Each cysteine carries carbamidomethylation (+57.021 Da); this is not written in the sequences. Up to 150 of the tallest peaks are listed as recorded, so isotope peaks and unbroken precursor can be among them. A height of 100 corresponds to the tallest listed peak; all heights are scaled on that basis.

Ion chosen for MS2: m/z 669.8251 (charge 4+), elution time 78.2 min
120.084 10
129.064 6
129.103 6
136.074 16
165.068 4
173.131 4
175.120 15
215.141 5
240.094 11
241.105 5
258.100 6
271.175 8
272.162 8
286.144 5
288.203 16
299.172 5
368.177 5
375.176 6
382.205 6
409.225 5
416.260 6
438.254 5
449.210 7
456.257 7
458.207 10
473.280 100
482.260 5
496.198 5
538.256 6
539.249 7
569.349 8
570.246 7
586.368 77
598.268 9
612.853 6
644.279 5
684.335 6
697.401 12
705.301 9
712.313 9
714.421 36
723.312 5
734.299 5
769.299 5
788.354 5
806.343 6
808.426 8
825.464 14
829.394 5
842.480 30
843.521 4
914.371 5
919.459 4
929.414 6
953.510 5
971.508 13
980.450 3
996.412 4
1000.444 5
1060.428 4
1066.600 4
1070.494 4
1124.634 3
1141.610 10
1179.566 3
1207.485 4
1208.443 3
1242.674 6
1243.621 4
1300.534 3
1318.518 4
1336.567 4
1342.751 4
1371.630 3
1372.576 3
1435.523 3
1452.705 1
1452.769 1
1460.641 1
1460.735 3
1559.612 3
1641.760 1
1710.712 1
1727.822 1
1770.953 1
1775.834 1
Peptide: YSSM(+15.99)LNGYQM(+15.99)QVTGLEQQLGQLR (0.99)
Modified residues: oxidation on M4 and oxidation on M10; Formula: C113H182N32O39S2; Theoretical neutral mass: 2675.2683 Da; Intensity explained: 57%; Cleavages seen: 12 of 22
Peak annotations: y1 at 175.12; y2 at 288.20; y3 at 416.26; y4 at 473.28; y5 at 586.37; y6 at 714.42; y7 at 842.48; y8 at 971.51; y10 at 1141.61; y11 at 1242.67; b9 at 1060.43; b10 at 1207.49; y2-NH3 at 271.18; y4-NH3 at 456.26; y5-NH3 at 569.35; y6-NH3 at 697.40; y7-NH3 at 825.46; y8-H2O at 953.51; y9-H2O at 1066.60; y13-NH3 at 1452.77; b8-H2O at 914.37; b11-NH3 at 1318.52; b15-CH4SO at 1641.76; int(QLG) at 299.17; imm Y at 136.07

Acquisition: Species sampled: Cyprinus carpio. Proteins were cut into peptides with trypsin. The measurements were made on TripleTOF 5600.